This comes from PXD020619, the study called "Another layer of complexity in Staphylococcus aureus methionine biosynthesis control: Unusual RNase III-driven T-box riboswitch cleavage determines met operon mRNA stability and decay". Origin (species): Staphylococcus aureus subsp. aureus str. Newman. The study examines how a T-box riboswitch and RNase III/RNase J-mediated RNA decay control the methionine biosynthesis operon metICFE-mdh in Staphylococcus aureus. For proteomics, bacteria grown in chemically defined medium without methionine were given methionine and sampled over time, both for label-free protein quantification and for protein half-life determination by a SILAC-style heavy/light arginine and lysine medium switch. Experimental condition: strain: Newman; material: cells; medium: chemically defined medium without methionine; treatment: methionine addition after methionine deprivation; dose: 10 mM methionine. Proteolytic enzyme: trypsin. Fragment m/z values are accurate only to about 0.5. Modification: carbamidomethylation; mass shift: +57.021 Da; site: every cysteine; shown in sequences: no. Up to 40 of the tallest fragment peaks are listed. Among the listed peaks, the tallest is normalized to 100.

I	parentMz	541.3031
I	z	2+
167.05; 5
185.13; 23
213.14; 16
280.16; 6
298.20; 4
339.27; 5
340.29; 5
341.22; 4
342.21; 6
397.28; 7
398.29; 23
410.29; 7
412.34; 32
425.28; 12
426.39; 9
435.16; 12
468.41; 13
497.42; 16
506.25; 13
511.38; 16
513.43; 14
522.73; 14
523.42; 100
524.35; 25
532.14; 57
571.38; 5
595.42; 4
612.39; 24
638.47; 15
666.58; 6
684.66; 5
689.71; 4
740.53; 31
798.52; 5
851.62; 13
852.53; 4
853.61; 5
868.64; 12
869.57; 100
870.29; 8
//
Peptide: VIEQTINEK(+8) (near certain, 99%)
Chemical formula: C40[13C]6H80N10[15N]2O17
Precursor mass error: +0.9 ppm
Bond coverage: 6 of 8
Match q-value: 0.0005
Protein's organism: Staphylococcus aureus
Order not fixed by the main ion series: V1-I2, E8-K9
Explained peaks: 185.13 is a2 | 213.14 is b2 | 342.21 is b3 | 398.29 is y3 | 435.16 is y7^2+ | 511.38 is y4 | 532.14 is prec-18^2+ | 571.38 is b5 | 595.42 is y5-17 | 612.39 is y5 | 666.58 is b6-18 | 740.53 is y6 | 798.52 is b7 | 869.57 is y7